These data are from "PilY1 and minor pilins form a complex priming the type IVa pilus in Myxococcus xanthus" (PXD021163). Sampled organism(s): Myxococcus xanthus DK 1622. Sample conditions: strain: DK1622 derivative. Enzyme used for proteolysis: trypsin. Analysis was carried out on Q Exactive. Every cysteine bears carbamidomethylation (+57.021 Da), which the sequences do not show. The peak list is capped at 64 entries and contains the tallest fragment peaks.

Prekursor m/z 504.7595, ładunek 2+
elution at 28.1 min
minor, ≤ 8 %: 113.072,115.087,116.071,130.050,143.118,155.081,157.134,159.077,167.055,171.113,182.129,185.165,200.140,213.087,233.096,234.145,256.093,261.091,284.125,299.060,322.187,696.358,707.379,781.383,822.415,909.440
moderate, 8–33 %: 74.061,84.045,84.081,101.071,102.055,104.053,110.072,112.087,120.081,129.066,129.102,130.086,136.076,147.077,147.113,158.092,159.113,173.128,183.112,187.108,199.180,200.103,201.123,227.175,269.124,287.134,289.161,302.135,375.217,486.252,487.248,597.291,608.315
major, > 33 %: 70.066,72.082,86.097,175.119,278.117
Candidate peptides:
  VSDVASQFR (very high, 99%)
Chemical formula: C43H69N13O15 | Calculated monoisotopic mass: 1007.5036 Da | Share of listed intensity explained: 36% | Backbone bonds with an ion: 6 of 8 | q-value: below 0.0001 | Observed mass: 1007.504 Da | Order not fixed by the main ion series: A5-Q7
Marked peaks: 72.082: immonium V; 84.045: immonium Q-NH3; 101.071: immonium Q; 112.087: immonium R-NH3; 120.081: immonium F; 158.092: y1-NH3; 159.113: a2; 175.119: y1; 187.108: b2; 269.124: int. ASQ-H2O; 284.125: b3-H2O; 287.134: int. ASQ; 302.135: b3; 322.187: y2; 608.315: y5; 707.379: y6; 822.415: y7; 909.440: y8